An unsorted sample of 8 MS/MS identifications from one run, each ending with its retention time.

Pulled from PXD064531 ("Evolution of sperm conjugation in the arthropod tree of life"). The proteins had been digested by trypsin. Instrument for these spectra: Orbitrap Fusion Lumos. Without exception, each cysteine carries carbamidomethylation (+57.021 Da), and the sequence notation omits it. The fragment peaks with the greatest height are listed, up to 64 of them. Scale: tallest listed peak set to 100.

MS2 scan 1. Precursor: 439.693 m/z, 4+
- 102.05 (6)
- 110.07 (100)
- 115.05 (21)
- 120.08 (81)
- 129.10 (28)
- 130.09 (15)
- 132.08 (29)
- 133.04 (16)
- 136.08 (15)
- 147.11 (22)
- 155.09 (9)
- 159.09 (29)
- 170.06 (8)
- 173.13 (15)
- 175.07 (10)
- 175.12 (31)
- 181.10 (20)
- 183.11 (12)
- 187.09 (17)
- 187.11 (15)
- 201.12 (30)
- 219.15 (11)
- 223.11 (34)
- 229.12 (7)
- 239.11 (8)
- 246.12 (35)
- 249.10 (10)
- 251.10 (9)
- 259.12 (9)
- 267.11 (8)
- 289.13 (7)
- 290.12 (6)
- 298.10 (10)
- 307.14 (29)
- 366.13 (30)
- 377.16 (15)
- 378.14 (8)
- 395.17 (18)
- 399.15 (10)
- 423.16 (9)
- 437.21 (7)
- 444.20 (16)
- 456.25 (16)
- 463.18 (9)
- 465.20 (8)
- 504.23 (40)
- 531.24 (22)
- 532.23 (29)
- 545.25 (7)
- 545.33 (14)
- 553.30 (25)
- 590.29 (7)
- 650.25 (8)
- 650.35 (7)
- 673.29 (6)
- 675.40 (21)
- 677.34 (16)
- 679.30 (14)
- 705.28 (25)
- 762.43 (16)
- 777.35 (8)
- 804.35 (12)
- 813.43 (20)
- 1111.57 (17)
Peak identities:
ion	m/z
y1 +K	147.11
y2 +C	307.14
y3 +H	444.20
y4 +T	545.25
y5 +C	705.28
y6 +V	804.35
y10++	673.29
y1-H2O	129.10
y1-NH3	130.09
y2-H2O	289.13
y2-NH3	290.12
a2	246.12
internal-HQE-H2O	377.16
internal-HQE	395.17
internal-CTH	399.15
internal-HQEH	532.23
immonium E	102.05
immonium H	110.07
immonium F	120.08
immonium C(cam)	133.04
immonium W	159.09
Shortlist:
1. SWHQEHFVCTHCK, 0.99
Eluted at 39.8 min

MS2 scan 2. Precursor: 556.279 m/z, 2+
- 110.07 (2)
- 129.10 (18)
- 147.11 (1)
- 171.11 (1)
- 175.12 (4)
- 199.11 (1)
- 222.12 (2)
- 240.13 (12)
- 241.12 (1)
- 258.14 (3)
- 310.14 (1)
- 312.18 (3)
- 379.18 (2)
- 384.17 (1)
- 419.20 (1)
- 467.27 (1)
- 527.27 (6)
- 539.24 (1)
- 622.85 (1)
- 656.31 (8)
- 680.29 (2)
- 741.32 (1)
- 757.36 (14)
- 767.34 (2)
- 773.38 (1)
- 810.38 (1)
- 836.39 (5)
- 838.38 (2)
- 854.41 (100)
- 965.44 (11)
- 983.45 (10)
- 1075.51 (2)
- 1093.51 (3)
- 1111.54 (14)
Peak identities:
ion	m/z
y1 +R	175.12
y2 +H	312.18
y4 +TN	527.27
y5 +E	656.31
y6 +T	757.36
y6++	379.18
y7 +P	854.41
y8 +E	983.45
b2 +KE	258.14
y7-H2O	836.39
y7-NH3++	419.20
y8-H2O	965.44
b2-H2O	240.13
b2-NH3	241.12
internal-PT-CO	171.11
internal-PT	199.11
internal-PTETNH	680.29
immonium H	110.07
Shortlist:
1. KEPTETNHR, 0.99
Eluted at 16.8 min

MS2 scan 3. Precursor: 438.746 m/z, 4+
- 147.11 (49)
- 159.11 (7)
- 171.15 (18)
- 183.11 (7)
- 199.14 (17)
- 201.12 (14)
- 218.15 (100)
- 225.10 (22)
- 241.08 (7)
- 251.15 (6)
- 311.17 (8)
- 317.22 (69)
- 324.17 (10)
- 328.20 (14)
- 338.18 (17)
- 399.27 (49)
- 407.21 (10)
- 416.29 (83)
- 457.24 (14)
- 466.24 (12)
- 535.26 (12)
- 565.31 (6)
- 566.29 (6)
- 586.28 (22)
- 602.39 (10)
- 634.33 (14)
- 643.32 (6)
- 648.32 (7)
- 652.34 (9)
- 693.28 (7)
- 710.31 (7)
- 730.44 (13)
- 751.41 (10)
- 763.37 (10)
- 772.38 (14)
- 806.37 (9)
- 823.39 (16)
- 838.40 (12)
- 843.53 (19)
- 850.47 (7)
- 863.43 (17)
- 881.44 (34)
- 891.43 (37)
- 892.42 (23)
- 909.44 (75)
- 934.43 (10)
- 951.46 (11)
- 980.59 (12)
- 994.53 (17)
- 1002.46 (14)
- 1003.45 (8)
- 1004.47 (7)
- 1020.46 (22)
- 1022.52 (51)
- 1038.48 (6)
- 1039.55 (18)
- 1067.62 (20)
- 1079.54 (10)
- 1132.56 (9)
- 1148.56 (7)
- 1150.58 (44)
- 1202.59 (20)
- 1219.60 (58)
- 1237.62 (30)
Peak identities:
ion	m/z
y1 +K	147.11
y2 +A	218.15
y3 +V	317.22
y3++	159.11
y4 +V	416.29
y6 +SV	602.39
y7 +Q	730.44
y8 +I	843.53
y9 +H	980.59
y10 +S	1067.62
b3 +AKQ	328.20
b4 +E	457.24
b5 +E	586.28
b7 +VS	772.38
b8 +H	909.44
b9 +I	1022.52
b10 +Q	1150.58
b11 +S	1237.62
y2-NH3	201.12
b2-NH3	183.11
b3-NH3	311.17
b8-H2O	891.43
b8-NH3	892.42
b10-H2O	1132.56
b11-H2O	1219.60
a8	881.44
a9	994.53
internal-VV-CO	171.15
internal-VV	199.14
internal-SH	225.10
internal-HI	251.15
internal-VSH	324.17
internal-SHI	338.18
internal-SHIQ	466.24
Shortlist:
1. AKQEEVSHIQSVVVAK, 0.99
Eluted at 44.8 min

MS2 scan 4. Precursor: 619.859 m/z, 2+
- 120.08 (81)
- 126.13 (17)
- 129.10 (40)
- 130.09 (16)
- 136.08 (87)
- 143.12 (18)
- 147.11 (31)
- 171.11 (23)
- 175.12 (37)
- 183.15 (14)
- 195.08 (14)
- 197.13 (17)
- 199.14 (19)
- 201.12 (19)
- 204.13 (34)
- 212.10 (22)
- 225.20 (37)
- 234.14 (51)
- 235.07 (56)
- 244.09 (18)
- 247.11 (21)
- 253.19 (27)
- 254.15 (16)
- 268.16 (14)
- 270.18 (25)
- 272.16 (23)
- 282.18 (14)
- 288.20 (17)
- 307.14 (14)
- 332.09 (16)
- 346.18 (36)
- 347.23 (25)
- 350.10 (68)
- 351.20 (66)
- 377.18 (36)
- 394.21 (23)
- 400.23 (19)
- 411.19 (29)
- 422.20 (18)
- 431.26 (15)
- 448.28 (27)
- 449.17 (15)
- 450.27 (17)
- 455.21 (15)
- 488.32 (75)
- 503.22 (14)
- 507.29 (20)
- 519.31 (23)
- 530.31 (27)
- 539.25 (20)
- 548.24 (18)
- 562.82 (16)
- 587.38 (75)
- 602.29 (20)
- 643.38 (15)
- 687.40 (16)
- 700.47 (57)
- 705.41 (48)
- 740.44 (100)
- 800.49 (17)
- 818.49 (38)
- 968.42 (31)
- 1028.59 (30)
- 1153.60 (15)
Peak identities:
ion	m/z
y1 +R	175.12
y2 +L	288.20
y4 +TV	488.32
y5 +V	587.38
y6 +L	700.47
b4	411.19
b5 +Q	539.25
a2	197.13
a3	268.16
Shortlist:
1. [-17.0265]-QLADQLVTVLR, 0.99
Eluted at 109.9 min

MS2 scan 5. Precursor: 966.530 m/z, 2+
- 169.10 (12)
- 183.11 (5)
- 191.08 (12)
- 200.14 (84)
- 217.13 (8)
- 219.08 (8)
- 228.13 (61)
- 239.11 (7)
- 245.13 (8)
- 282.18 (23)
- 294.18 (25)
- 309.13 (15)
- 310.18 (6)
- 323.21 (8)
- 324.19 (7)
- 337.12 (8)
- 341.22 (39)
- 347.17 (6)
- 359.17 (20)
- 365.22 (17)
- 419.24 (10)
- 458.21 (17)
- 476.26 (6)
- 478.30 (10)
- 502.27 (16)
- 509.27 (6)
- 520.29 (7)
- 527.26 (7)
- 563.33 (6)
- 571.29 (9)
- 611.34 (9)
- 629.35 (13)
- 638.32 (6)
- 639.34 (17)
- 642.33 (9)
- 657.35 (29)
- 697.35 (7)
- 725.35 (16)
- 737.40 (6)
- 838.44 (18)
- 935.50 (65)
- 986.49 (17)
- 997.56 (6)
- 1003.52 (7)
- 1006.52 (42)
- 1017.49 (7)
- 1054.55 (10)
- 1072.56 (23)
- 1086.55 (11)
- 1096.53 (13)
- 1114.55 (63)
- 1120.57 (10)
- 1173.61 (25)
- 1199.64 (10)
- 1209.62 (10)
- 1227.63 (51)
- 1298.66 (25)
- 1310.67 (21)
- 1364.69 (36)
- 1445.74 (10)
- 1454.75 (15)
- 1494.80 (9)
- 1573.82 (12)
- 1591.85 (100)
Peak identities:
ion	m/z
y2 +FK	294.18
y3 +A	365.22
y4 +L	478.30
y6 +MQ	737.40
y8 +PT	935.50
y9 +H	1072.56
y10 +T	1173.61
y11 +H	1310.67
y13 +AL	1494.80
y14 +P	1591.85
b2 +NL	228.13
b3 +L	341.22
b9	997.56
y9-H2O	1054.55
y14-H2O	1573.82
b3-H2O	323.21
b3-NH3	324.19
a2	200.14
internal-PA	169.10
internal-HT	239.11
internal-LPA	282.18
internal-PTMQ	458.21
internal-PALHT	520.29
internal-PTMQL	571.29
internal-PTMQLA	642.33
internal-PALHTH	657.35
Shortlist:
1. NLLPALHTHPTMQLAFK, 0.99
Eluted at 81.2 min

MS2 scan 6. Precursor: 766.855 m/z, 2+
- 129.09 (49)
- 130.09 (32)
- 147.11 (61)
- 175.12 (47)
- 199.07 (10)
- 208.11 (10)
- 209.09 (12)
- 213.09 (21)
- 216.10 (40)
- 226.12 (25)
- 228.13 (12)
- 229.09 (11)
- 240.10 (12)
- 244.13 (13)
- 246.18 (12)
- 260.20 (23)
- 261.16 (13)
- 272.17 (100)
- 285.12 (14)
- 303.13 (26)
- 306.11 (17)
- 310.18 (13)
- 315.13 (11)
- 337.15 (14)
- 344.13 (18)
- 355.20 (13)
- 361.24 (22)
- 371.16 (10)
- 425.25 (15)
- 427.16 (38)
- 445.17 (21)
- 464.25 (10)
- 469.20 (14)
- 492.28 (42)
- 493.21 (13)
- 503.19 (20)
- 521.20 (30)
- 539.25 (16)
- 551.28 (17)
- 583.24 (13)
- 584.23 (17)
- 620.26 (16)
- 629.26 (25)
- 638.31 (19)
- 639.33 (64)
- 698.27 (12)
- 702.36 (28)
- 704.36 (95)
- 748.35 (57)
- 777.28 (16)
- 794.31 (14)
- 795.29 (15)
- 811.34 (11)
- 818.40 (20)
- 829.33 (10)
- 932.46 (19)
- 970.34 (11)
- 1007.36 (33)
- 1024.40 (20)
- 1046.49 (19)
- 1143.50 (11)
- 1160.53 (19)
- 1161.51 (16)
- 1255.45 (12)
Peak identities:
ion	m/z
y1 +K	147.11
y2 +I	260.20
y3 +T	361.24
y4 +M	492.28
y6 +PD	704.36
y7 +N	818.40
y8 +N	932.46
y9 +N	1046.49
y10 +N	1160.53
b7	829.33
y1-NH3	130.09
y10-NH3	1143.50
b4-H2O	469.20
b5-H2O	583.24
b5-NH3	584.23
b6-NH3	698.27
b9-NH3	1024.40
internal-PDM	344.13
internal-PDMT	445.17
Shortlist:
1. EDKNNNNPDMTIK, 0.99
Eluted at 33.2 min

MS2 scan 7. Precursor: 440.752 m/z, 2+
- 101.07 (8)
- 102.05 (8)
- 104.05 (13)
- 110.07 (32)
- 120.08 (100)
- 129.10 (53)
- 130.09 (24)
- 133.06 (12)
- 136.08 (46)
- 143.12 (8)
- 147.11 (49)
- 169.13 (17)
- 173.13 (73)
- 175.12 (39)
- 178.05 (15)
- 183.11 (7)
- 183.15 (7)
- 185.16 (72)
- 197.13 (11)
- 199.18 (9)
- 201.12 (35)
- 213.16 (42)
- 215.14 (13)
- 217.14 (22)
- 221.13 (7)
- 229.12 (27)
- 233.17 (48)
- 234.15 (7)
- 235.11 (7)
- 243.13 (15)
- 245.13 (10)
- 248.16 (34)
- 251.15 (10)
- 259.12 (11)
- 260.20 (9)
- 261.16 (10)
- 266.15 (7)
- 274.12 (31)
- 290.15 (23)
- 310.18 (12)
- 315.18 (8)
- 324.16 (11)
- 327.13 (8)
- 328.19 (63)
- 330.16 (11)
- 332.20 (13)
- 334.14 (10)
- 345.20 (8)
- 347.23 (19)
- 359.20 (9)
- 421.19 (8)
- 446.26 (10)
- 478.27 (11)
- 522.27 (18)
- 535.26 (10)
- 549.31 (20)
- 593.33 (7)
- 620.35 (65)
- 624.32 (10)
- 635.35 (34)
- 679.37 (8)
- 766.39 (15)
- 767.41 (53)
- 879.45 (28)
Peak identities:
ion	m/z
y1 +K	147.11
y2 +T	248.16
y3 +V	347.23
y4 +M	478.27
y5 +A	549.31
y6 +A	620.35
y7 +F	767.41
b2 +IF	261.16
b3 +A	332.20
y1-H2O	129.10
y1-NH3	130.09
y5-H2O++	266.15
a2	233.17
internal-AAM	274.12
internal-FAA	290.15
internal-FAAM	421.19
immonium M	104.05
immonium F	120.08
Shortlist:
1. IFAAMVTK, 0.99
Eluted at 58.7 min

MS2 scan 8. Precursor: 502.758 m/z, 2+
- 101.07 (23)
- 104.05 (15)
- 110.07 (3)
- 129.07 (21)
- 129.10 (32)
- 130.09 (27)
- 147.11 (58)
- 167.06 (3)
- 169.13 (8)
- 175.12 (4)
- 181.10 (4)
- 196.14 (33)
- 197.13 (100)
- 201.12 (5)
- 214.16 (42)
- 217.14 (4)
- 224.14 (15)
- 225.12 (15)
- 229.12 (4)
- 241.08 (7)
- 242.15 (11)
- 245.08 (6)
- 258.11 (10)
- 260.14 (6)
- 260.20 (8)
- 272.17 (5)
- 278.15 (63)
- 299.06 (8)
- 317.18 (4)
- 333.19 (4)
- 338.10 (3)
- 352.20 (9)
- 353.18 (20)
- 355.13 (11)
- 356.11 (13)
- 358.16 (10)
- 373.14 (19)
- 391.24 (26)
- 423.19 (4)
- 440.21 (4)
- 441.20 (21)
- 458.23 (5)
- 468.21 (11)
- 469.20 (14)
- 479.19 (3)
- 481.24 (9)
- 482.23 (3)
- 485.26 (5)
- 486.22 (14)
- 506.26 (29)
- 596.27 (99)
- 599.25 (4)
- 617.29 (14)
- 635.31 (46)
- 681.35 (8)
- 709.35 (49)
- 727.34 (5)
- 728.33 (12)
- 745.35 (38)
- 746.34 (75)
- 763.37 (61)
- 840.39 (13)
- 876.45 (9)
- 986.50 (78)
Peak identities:
ion	m/z
y1 +K	147.11
y2 +M	278.15
y3 +I	391.24
y4 +D	506.26
y5 +E	635.31
y6 +Q	763.37
y7 +I	876.45
b2 +QI	242.15
y1-H2O	129.10
y1-NH3	130.09
y2-H2O	260.14
y6-H2O	745.35
y6-NH3	746.34
b2-H2O	224.14
b2-NH3	225.12
b3-H2O	352.20
b3-NH3	353.18
b4-H2O	481.24
b4-NH3	482.23
b5-H2O	596.27
b6-H2O	709.35
b7-H2O	840.39
a2	214.16
internal-DI-CO	201.12
internal-DI	229.12
internal-ED	245.08
internal-QE	258.11
internal-QED-H2O	355.13
internal-EDI	358.16
internal-QED	373.14
internal-IQED	486.22
immonium M	104.05
Shortlist:
1. QIQEDIMK, 0.99
Eluted at 48.7 min